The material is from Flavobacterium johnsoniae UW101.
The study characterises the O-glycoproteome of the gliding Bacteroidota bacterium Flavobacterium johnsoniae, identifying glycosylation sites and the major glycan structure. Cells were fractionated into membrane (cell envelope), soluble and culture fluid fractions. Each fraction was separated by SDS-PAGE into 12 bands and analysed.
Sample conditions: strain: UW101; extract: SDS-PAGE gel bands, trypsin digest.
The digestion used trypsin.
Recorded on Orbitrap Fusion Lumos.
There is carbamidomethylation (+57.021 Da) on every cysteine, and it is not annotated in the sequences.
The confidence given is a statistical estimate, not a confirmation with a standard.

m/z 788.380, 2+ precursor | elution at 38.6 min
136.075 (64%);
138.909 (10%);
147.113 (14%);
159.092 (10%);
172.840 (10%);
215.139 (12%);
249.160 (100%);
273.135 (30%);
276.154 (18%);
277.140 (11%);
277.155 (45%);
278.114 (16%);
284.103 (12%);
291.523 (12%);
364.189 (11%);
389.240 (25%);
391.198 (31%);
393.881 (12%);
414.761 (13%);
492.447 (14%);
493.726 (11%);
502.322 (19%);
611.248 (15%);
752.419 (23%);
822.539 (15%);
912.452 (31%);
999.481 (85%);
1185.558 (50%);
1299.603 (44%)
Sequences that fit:
  LYNWSCSYLLEK 0.99
Modified residues: only the fixed ones | Molecular formula: C73H106N16O21S | Calculated mass: 1574.7439 Da | Matched intensity: 77% | Protein: Fibronectin, type III domain protein (Fjoh_2054, A5FI78) | Location: 265-276 | Taxon: Flavobacterium johnsoniae | Measured neutral mass: 1574.745 Da | Order not fixed by the main ion series: L1-Y2, S7-Y8
Fragment matches:
- 136.075: Imm-Y
- 147.113: y1+
- 159.092: Imm-W
- 249.160: a2+
- 276.154: y2+
- 277.155: b2+
- 278.114: internal YN
- 364.189: internal SYL
- 389.240: y3+
- 391.198: b3+
- 502.322: y4+
- 752.419: y6+
- 912.452: y7+
- 999.481: y8+
- 1185.558: y9+
- 1299.603: y10+